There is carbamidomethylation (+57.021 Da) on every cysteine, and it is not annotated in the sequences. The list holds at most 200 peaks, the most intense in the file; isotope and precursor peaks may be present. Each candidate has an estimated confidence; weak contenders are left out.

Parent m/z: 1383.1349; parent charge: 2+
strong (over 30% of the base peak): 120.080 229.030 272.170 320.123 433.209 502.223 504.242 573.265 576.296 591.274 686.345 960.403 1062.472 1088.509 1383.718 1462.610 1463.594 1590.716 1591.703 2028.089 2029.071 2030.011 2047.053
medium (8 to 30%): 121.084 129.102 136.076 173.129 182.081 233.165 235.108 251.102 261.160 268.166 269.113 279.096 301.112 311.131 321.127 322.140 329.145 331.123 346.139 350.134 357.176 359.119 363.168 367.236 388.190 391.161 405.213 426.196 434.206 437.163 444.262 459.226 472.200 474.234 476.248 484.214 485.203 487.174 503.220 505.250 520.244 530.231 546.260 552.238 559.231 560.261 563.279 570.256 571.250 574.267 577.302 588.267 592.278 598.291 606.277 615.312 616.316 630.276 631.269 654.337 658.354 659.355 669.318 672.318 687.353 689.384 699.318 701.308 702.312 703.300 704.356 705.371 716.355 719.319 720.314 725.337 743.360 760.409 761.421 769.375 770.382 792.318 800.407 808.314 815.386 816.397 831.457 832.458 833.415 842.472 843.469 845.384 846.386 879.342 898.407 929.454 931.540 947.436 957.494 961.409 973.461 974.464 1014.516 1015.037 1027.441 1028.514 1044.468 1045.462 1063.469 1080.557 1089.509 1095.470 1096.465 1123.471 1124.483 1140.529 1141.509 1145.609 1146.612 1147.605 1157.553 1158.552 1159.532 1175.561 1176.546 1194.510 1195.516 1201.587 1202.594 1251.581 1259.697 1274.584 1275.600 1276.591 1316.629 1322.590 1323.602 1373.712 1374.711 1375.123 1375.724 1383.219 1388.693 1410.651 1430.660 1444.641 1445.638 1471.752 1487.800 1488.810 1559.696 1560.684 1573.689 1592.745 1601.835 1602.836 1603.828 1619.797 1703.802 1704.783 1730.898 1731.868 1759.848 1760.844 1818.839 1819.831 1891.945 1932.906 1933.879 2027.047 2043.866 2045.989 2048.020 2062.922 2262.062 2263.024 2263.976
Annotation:
immonium F	120.080
immonium F 13C	121.084
immonium Y	136.076
y1	182.081
y2-H2O	251.102
y2	269.113
b3	320.123
b3 13C	321.127
y3-H2O	322.140
int DYA	350.134
int LEN	357.176
int END	359.119
a4	405.213
b4	433.209
int DYAS	437.163
int KPAF	444.262
int LEND	472.200
int PAFGT	474.234
a5	476.248
y4-H2O	485.203
int NQED	487.174
b5	504.242
a6	563.279
b6-H2O	573.265
b6-H2O 13C	574.267
b6	591.274
b6 13C	592.278
b7-H2O	686.345
b7-H2O 13C	687.353
b7	704.356
b8-H2O	815.386
b8	833.415
b9	947.436
b10-H2O	1044.468
b10-NH3	1045.462
b10	1062.472
b10 13C	1063.469
b11-H2O	1157.553
b11-NH3	1158.552
b11	1175.561
y13	1462.610
b14	1471.752
y14-NH3	1573.689
y14	1590.716
y15	1703.802
b17-NH3	1759.848
b17-NH3 13C	1760.844
y16	1818.839
y16 13C	1819.831
y18-H2O	2043.866
b21	2263.024
Candidate: GDFLASLENDIKPAFGTNQEDYASY 0.99
PTMs: none | Chemical formula: C123H177N29O44 | Calculated mass: 2764.2504 Da | Precursor error: +1.7 ppm | Intensity explained: 31% | Bond coverage: 14 of 24 | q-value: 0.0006 | Protein's organism: Homo sapiens | Precursor neutral mass: 2764.255 Da | Cleavage: one end was not made by the enzyme | Order not shown by the fragments: G1-F3, P13-A14, F15-D21, Y22-A23

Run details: Sample from Homo sapiens. Recorded for this sample: material: frontal cortex; clinical group: Alzheimer's disease. For digestion, trypsin was used. Instrument used: Orbitrap Eclipse. Fragmentation used: HCD.